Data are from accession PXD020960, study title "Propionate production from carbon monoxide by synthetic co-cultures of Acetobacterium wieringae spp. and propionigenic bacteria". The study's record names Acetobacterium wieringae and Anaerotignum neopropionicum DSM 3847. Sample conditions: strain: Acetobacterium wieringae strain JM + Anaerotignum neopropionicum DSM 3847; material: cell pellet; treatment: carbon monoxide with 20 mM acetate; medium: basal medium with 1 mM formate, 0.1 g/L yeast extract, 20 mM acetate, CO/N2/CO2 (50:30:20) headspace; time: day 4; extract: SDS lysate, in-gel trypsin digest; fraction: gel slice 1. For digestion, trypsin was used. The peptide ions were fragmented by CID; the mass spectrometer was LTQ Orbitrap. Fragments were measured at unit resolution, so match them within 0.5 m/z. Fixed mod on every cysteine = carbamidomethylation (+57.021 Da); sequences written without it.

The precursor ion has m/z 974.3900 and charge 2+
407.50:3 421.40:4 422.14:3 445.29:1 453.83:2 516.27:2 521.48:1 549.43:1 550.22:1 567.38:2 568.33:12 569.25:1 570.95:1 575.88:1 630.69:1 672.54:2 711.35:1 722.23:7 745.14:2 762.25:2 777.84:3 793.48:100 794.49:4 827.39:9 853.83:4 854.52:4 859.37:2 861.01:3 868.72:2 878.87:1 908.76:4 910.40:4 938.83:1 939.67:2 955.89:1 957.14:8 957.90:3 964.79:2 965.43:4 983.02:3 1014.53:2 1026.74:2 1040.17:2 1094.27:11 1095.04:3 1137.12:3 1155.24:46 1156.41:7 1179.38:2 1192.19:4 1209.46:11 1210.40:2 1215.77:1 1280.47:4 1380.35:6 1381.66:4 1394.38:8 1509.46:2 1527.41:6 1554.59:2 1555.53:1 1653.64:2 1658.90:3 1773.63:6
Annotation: 421.40 is y3, 568.33 is y4, 793.48 is y7, 1094.27 is y10, 1209.46 is y11, 1280.47 is y12, 1394.38 is y13, 1554.59 is y14, 777.84 is y14^2+, 1653.64 is y15, 827.39 is y15^2+, 854.52 is b7, 1040.17 is b9, 1155.24 is b10, 1380.35 is b13, 1527.41 is b14, 1773.63 is b16, 722.23 is b6-NH3, 569.25 is y4 isotope, 794.49 is y7 isotope, 1156.41 is b10 isotope, 1210.40 is y11 isotope, 1555.53 is y14 isotope
ID: YMVCNADEGDPGAFMDR
ID confidence: 0.99
Modifications: only the fixed ones; Elemental formula: C80H118N22O29S3; Theoretical neutral mass: 1946.7597 Da; Explained intensity: 73%; Cleavages seen: 11 of 16; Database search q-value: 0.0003; Order taken from the database: Y1-M2, E8-G9, P11-A13, M15-D16